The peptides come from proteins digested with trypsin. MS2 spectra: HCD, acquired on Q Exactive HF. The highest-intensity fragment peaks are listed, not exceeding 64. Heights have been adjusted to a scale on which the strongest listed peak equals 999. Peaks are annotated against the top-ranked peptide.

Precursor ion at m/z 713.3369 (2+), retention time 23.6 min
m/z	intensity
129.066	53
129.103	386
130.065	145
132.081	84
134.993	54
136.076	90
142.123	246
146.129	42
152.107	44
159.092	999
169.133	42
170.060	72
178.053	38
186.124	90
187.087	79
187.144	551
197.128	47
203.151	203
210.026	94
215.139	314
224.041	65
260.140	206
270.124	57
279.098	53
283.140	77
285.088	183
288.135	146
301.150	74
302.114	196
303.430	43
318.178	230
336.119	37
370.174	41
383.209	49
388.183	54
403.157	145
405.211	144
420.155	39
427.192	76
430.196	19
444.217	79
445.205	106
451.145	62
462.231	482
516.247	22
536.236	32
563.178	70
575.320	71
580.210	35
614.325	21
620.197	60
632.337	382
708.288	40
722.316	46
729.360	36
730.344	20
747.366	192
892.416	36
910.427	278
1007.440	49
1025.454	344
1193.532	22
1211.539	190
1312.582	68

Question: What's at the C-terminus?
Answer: That is lysine (K).

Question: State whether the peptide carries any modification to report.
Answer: Nope.

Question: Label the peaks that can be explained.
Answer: immonium W = 159.092 | a2 = 187.144 | y5 = 462.231 | y1-H2O = 129.103 | y7 = 632.337 | y10 = 1025.454 | b2 = 215.139 | y9 = 910.427 | y3 = 318.178 | int TW-CO = 260.140 | int WD = 302.114 | y8 = 747.366 | y11 = 1211.539 | int TW = 288.135 | y4 = 405.211 | y5-NH3 = 445.205 | y2-H2O = 186.124 | immonium Y = 136.076 | y5-H2O = 444.217 | y3-NH3 = 301.150 | y6 = 575.320 | y12 = 1312.582 | int DYDG = 451.145 | int TW-H2O = 270.124 | y4-NH3 = 388.183 | int DY = 279.098 | y10-H2O = 1007.440 | b3-H2O = 383.209 | b2-H2O = 197.128 | int YDG = 336.119 | y8-H2O = 729.360 | y9-H2O = 892.416 | b4 = 516.247 | y11-H2O = 1193.532 | y7-H2O = 614.325 | y8-NH3 = 730.344

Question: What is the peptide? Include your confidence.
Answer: {"ITWDYDGIGSNGK": 0.99}

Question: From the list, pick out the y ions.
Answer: y3, y4, y5, y6, y7, y8, y9, y10, y11 and y12.